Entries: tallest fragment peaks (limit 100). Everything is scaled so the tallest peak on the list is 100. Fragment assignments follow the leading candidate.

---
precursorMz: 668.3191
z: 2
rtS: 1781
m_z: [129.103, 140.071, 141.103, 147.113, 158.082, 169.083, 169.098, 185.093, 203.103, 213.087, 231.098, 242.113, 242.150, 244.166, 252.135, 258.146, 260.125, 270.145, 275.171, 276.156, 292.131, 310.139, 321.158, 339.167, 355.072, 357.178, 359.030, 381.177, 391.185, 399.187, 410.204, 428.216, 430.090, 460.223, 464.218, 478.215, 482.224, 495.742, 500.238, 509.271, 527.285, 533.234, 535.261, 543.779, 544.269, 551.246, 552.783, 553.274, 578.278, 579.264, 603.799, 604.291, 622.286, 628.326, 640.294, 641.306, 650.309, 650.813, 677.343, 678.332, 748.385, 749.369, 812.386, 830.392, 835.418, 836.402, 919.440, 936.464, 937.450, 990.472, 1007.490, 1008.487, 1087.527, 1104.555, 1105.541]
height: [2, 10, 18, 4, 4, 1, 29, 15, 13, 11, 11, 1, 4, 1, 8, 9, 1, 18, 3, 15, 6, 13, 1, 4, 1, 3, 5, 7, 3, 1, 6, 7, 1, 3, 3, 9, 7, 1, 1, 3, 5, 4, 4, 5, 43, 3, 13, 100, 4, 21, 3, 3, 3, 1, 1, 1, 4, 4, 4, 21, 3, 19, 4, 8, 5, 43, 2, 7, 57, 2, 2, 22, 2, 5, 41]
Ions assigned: y1-H2O+ at 129.103; internal-PA-CO at 141.103; y1+ at 147.113; internal-PA at 169.098; a2+ at 203.103; b2-H2O+ at 213.087; b2+ at 231.098; internal-ATS-H2O at 242.113; internal-TPA-H2O at 252.135; y2-H2O+ at 258.146; internal-ATS at 260.125; internal-TPA at 270.145; y2+ at 276.156; b3-H2O+ at 310.139; internal-PATS at 357.178; b4-H2O+ at 381.177; y3+ at 391.185; b4+ at 399.187; internal-PATSA at 428.216; y9-H2O++ at 460.223; y4+ at 478.215; b5-H2O+ at 482.224; y10-H2O++ at 495.742; b5+ at 500.238; internal-PATSAV at 527.285; y11-H2O++ at 544.269; y11++ at 553.274; y5+ at 579.264; y12++ at 603.799; b7-H2O+ at 640.294; y6+ at 678.332; y7+ at 749.369; y8+ at 836.402; y9-H2O+ at 919.440; y9+ at 937.450; y10-H2O+ at 990.472; y10+ at 1008.487; y11-H2O+ at 1087.527; y11+ at 1105.541
Possible sequences:
#1 ETPATSAVTSDQ[Deamidated]K [99%]
Theoretical neutral mass: 1334.6202 Da; Mass error: +2.6 ppm; Protein: Protein FAM234B (FAM234B, A2RU67); Residues: 479-491; Protein's organism: Homo sapiens; Precursor neutral mass: 1334.624 Da; Residues whose order the peaks leave open: none

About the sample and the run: The sample under study is from Homo sapiens. Peptides were produced with trypsin as the protease. For these spectra the fragmentation method was HCD.